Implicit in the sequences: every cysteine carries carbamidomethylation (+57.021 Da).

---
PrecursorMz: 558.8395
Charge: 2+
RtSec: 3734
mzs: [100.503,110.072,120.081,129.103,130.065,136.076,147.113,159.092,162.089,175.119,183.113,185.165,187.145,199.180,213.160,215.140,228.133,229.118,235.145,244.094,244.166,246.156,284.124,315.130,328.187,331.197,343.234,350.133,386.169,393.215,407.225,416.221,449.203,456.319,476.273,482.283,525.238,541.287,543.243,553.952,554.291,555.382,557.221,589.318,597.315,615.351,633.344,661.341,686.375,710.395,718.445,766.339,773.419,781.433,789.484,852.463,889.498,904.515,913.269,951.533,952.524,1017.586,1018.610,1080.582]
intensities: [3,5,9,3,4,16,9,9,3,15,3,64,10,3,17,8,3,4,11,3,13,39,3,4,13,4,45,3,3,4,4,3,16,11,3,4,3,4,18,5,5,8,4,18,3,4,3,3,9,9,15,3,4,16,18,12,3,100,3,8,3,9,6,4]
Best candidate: VIDAYVLPVK - very high
Mods: none
Elemental formula: C54H89N11O14
Backbone bonds with an ion: 8 of 9
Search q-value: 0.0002
Taxon: Rattus norvegicus
Order not shown by the fragments: P8-V9
Peaks accounted for: 904.515 is y8; 185.165 is a2; 343.234 is y3; 789.484 is y7; 213.160 is b2; 136.076 is Y immonium; 449.203 is DAYV internal; 718.445 is y6; 328.187 is b3; 456.319 is y4; 1017.586 is y9; 147.113 is y1; 555.382 is y5; 229.118 is ID internal; 129.103 is y1-H2O; 350.133 is DAY internal

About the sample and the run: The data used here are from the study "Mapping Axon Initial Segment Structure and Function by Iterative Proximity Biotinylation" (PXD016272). Sample: Rattus norvegicus. The sample: strain: Sprague-Dawley; material: primary hippocampal neurons; extract: streptavidin pull-down of biotinylated proteins. The protease used was trypsin. MS/MS fragmentation: HCD.